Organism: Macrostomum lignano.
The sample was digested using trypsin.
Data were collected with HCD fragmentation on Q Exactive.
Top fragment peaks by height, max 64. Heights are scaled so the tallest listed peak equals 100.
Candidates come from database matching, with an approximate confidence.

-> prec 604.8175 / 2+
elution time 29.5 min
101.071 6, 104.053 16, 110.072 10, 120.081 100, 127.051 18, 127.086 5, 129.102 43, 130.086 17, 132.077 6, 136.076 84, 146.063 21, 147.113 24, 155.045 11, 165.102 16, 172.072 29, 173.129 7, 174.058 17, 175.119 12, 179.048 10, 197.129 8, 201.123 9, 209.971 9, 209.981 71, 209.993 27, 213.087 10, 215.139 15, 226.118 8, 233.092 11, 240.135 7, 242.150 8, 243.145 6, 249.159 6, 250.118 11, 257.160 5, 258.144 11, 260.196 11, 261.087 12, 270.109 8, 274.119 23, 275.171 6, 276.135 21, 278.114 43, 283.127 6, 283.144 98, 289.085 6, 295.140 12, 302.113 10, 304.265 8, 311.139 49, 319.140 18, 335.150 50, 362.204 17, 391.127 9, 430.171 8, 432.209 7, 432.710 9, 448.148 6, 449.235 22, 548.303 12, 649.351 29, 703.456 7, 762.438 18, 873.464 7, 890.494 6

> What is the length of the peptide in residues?
11 residues in total.

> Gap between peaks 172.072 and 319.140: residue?
Measured gap 147.068 versus residue mass 147.068: a match to phenylalanine (F).

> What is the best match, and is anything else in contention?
{"GNFQLTVSSQK": "99%"}

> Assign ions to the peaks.
imm(Q) 101.071
imm(F) 120.081
y1-H2O+ 129.102
y1-NH3+ 130.086
y1+ 147.113
b2-NH3+ 155.045
b2+ 172.072
y2-H2O+ 257.160
y2-NH3+ 258.144
y2+ 275.171
b3-NH3+ 302.113
b3+ 319.140
y3+ 362.204
b4-NH3+ 430.171
y4-NH3+ 432.209
y4+ 449.235
y5+ 548.303
y6+ 649.351
y7+ 762.438
y8-NH3+ 873.464
y8+ 890.494

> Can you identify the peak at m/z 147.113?
What appears at m/z 147.113 is y1+, namely the last residue (K), charge 1+.